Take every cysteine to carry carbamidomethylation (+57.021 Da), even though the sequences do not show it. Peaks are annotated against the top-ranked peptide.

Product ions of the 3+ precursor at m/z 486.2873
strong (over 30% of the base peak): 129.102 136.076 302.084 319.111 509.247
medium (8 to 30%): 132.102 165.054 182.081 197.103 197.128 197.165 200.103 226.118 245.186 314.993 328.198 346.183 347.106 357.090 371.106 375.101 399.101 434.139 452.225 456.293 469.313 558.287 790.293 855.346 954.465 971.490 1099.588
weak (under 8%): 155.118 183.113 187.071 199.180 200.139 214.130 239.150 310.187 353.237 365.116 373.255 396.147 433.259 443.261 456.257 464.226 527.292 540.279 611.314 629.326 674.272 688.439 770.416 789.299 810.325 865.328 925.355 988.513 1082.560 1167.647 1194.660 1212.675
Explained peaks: 132.10 is y1+, 183.11 is b2-NH3+, 200.14 is b2+, 245.19 is y2+, 310.19 is b3-H2O+, 328.20 is b3+, 456.29 is b4+, 770.42 is b7+, 954.47 is b9-NH3+, 971.49 is b9+, 1082.56 is b10-NH3+, 1099.59 is b10+, 1194.66 is b11-H2O+, 1212.68 is b11+
Candidates: {"KAQKQADSNKILL": 0.99}
Formula: C63H113N19O20 | Share of listed intensity explained: 15% | Bonds covered: 8 of 12 | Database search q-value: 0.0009 | Species: Caenorhabditis elegans | Precursor neutral mass: 1455.840 Da

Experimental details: The sample was taken from Caenorhabditis elegans. Sample details: strain: syp-4::ha(ie29); gfp::cosa-1(meIs8); genotype: HA-tagged SYP-4, GFP-tagged COSA-1; material: meiotic nuclei from germline; time: young adult (48 hours after L1); medium: peptone-enriched nematode growth medium with E. coli OP50; treatment: bait: anti-HA antibody (SYP-4::HA); extract: anti-HA immunoprecipitation, in-gel digestion. Protein digestion was performed with chymotrypsin.